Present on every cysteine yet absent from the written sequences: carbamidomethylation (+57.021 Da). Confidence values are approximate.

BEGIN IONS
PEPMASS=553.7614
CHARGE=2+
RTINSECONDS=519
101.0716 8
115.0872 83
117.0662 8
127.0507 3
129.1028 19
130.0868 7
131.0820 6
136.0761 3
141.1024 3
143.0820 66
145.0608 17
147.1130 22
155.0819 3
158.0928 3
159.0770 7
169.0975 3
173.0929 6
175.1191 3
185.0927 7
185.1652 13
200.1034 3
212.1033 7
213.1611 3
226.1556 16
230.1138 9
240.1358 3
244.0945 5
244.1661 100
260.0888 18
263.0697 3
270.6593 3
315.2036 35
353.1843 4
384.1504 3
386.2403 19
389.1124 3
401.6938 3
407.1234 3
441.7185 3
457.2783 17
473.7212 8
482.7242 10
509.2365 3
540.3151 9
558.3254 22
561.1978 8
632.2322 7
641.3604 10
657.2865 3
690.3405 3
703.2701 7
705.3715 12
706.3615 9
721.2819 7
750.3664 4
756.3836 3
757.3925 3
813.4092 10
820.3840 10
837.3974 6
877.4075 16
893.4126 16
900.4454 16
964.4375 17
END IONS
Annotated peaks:
115.0872  a2
117.0662  int(SG-CO)
127.0507  int(SG-H2O)
129.1028  y1-H2O
130.0868  y1-NH3
131.0820  int(AS-CO)
141.1024  int(AP-CO)
143.0820  b2
145.0608  int(SG)
147.1130  y1
155.0819  int(TA-H2O)
159.0770  int(AS)
169.0975  int(AP)
173.0929  int(TA)
212.1033  b3-H2O
226.1556  y2-H2O
230.1138  b3
240.1358  int(AAP)
244.1661  y2
260.0888  int(SGD)
263.0697  int(DM(ox))
270.6593  y6-H2O^2+
315.2036  y3
353.1843  y7^2+
384.1504  b5-H2O
386.2403  y4
401.6938  y8-H2O^2+
407.1234  int(SGDM(ox))
457.2783  y5
473.7212  y10-H2O^2+
482.7242  y10^2+
509.2365  y11-H2O^2+
540.3151  y6-H2O
558.3254  y6
632.2322  b7-H2O
641.3604  y7-CH4SO
657.2865  b8-CH4SO
703.2701  b8-H2O
721.2819  b8
813.4092  y9-CH4SO
820.3840  y8
877.4075  y9
900.4454  y10-CH4SO
964.4375  y10
Peptide matches:
1. AASGDM(ox)TAAAPK, 0.99
Modifications: oxidation on M6; Monoisotopic mass: 1105.5074 Da; Precursor error: +0.8 ppm; Bond coverage: 10 of 11; Protein match: EF-hand domain-containing protein (D9Q98_003621, A0A9D4YYP6); Species: Chlorella vulgaris; Observed mass: 1105.508 Da; Order not shown by the fragments: none

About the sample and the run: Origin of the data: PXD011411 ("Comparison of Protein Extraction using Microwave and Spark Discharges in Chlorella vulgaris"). The sample originates from Chlorella vulgaris. Digested with trypsin. Fragmentation was carried out by HCD, with Q Exactive as the instrument.